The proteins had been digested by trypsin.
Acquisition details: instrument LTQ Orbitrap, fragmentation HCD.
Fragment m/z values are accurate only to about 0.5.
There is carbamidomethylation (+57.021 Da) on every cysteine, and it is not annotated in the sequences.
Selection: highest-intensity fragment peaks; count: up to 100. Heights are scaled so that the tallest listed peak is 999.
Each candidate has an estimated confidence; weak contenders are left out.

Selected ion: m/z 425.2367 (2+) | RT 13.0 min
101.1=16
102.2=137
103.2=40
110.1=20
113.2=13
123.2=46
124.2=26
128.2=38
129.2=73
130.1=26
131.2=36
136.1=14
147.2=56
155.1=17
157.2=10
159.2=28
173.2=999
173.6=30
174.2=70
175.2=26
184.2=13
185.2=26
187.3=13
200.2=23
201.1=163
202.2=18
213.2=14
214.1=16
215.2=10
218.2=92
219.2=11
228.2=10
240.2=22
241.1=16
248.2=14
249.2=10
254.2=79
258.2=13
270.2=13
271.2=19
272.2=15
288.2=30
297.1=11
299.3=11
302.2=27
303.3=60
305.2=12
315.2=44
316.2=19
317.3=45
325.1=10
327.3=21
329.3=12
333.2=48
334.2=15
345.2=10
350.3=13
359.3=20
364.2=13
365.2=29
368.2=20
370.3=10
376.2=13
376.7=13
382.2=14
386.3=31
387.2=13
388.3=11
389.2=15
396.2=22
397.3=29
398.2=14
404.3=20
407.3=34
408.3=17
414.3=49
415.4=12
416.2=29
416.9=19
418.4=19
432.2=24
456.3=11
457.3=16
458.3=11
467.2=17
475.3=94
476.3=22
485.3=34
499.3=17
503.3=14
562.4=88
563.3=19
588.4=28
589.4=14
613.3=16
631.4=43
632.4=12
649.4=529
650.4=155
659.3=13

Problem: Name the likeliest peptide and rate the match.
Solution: SLSSGTVAK, 0.99

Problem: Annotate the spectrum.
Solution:
- 129.2: y1-H2O
- 147.2: y1
- 173.2: a2
- 200.2: y2-H2O
- 201.1: b2
- 218.2: y2
- 288.2: b3
- 317.3: y3
- 414.3: b5-H2O
- 415.4: b5-H2O isotope
- 432.2: b5
- 475.3: y5
- 476.3: y5 isotope
- 562.4: y6
- 563.3: y6 isotope
- 631.4: y7-H2O
- 649.4: y7
- 650.4: y7 isotope